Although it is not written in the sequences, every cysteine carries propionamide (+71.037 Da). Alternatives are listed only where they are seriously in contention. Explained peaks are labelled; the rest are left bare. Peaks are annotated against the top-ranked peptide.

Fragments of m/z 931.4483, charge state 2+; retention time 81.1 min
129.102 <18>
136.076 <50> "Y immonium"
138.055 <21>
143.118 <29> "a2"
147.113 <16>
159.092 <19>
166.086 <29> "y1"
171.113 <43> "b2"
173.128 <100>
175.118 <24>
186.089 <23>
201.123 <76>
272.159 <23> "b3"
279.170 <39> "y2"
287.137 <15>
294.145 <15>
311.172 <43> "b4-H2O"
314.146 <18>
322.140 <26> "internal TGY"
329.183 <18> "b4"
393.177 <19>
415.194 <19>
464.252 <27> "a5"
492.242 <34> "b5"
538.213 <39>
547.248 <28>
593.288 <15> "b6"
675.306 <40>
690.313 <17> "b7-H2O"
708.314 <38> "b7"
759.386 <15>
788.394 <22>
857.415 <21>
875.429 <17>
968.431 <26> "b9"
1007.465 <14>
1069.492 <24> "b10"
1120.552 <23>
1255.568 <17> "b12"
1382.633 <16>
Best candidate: AVTGYTDPYTGEQISLF (0.99)
Elemental formula: C85H124N18O29 | Calculated mass: 1860.8782 Da | Precursor mass error: +2.1 ppm | Intensity explained: 45% | Protein match: Epiplakin 1 (EPPK1, A0A3Q1LMV9) | Peptide ends: one end was not made by the enzyme | Residues the ladder does not order: A1-V2, P8-Y9, G11-E12, Q13-S15

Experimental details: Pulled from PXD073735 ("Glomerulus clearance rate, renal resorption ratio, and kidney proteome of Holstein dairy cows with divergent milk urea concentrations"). organism=Bos taurus. Proteins were cut into peptides with trypsin. Instrument: Q Exactive HF.